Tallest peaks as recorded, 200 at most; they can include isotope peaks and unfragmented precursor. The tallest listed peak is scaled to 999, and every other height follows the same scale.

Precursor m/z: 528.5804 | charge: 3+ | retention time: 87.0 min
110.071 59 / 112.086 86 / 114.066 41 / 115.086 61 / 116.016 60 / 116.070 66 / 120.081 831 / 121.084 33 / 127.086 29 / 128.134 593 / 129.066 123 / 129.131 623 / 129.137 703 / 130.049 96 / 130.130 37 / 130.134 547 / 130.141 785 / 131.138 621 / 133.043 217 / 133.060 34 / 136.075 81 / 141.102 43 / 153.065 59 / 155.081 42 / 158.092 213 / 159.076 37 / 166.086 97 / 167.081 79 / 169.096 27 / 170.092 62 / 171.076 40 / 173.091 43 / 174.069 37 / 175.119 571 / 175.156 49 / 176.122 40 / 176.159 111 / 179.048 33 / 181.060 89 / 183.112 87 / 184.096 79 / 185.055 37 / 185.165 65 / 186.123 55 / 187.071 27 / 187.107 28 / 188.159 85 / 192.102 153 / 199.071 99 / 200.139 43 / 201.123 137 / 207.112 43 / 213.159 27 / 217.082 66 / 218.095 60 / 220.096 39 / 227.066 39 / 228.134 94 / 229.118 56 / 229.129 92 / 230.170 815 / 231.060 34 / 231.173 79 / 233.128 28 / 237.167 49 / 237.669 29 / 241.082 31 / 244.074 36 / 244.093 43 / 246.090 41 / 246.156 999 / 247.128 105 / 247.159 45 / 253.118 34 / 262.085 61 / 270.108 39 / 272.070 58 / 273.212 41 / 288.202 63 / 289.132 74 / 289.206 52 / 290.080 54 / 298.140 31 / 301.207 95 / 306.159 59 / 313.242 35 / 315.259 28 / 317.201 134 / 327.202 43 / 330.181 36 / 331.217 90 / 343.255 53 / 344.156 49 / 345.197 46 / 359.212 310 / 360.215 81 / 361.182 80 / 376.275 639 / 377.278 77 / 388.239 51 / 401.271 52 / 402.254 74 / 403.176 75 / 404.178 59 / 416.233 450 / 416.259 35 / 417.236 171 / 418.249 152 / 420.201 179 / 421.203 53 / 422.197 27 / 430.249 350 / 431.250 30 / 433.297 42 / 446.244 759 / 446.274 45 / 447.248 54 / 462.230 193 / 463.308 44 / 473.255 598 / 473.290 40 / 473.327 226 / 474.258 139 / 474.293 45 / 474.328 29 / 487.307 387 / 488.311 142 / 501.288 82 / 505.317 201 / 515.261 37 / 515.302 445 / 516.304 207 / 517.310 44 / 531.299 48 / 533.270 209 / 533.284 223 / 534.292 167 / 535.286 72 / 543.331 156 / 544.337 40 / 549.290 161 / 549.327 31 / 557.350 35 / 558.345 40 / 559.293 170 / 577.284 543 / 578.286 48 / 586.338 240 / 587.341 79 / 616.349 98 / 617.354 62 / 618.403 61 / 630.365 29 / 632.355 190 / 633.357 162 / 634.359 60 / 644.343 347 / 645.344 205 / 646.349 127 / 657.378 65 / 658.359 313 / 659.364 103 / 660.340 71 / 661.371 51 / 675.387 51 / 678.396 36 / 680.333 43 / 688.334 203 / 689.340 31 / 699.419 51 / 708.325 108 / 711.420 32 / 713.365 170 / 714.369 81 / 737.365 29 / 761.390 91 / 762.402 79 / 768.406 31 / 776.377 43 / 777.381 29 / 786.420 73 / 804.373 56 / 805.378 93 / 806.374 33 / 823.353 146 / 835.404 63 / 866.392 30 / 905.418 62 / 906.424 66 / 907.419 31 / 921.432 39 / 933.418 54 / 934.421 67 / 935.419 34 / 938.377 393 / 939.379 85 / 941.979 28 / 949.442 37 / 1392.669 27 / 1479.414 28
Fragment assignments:
m/z 112.086: imm R-17
m/z 128.134: tag reporter
m/z 129.131: tag reporter
m/z 129.137: tag reporter
m/z 130.130: tag reporter
m/z 130.134: tag reporter
m/z 130.141: tag reporter
m/z 131.138: tag reporter
m/z 158.092: y1-17
m/z 175.119: y1
m/z 176.122: y1 iso1
m/z 229.129: y2-17
m/z 230.170: whole tag
m/z 231.173: whole tag iso1
m/z 246.156: y2
m/z 247.159: y2 iso1
m/z 317.201: b1
m/z 344.156: y3-17
m/z 361.182: y3
m/z 418.249: a2
m/z 446.244: b2
m/z 447.248: b2 iso1
m/z 462.230: y4
m/z 515.261: y5-18
m/z 533.270: y5
m/z 549.290: a3
m/z 577.284: b3
m/z 578.286: b3 iso1
m/z 680.333: a4
m/z 708.325: b4
m/z 823.353: b5
m/z 938.377: b6
m/z 939.379: b6 iso1
Interpretation: (+229.16)-SEMMDDLATDAR
Certainty: 99%
Competing matches: none in contention
Chemical formula: C60[13C]4H107N16[15N]O25S2
Intensity explained: 39%
Bonds covered: 11 of 11
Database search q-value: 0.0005
Protein: FAD-linked sulfhydryl oxidase ALR (GFER, P55789)
Position in protein: 24-35
Order taken from the database: none

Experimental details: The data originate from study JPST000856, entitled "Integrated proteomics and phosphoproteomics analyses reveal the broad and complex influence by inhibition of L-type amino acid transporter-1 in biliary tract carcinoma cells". The origin of the sample is Homo sapiens. The sample: strain: KKU-213; material: biliary tract cancer cells; extract: whole proteome. Digestion: trypsin. Acquisition was done on Q Exactive.